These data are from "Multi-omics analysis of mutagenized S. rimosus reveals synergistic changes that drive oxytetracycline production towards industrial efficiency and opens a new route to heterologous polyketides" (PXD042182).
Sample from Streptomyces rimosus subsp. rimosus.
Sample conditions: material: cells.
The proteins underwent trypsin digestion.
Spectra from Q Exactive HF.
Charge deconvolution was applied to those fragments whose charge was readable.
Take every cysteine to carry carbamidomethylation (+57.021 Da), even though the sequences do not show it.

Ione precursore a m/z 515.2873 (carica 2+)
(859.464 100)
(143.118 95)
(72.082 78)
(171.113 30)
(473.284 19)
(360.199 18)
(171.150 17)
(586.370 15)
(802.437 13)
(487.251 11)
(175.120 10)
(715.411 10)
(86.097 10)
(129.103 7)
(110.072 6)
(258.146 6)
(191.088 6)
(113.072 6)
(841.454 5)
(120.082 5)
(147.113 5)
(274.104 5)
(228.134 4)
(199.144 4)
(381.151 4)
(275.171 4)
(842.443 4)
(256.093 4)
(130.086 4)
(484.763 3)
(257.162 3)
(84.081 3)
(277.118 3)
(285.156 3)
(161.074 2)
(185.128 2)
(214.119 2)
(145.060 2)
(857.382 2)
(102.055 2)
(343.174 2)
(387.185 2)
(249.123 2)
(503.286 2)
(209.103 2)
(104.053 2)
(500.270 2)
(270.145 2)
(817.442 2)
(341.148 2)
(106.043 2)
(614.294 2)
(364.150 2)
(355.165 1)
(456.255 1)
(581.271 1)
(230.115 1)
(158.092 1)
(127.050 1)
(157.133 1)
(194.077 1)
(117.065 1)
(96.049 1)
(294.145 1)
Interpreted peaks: y1 +R (175.120), y3 +GQ (360.199), y4 +L (473.284), y5 +L (586.370), y6 +E (715.411), y7 +S (802.437), y8 +G (859.464), b2 +AV (171.113), b3 +G (228.134), y1-NH3 (158.092), y3-NH3 (343.174), y4-NH3 (456.255), y8-H2O (841.454), y8-NH3 (842.443), a2 (143.118), GS-CO internal (117.065), GS-H2O internal (127.050), GS internal (145.060), GSE-H2O internal (256.093), GSE internal (274.104), GSEL internal (387.185), imm. V (72.082), imm. L/I (86.097), imm. E (102.055)
Interpretation: AVGSELLGQR
Chance of being right: 0.99
Calculated monoisotopic mass: 1028.5615 Da
Bonds covered: 7 of 9
Neutral mass: 1028.560 Da
Residues the ladder does not order: A1-V2, G8-Q9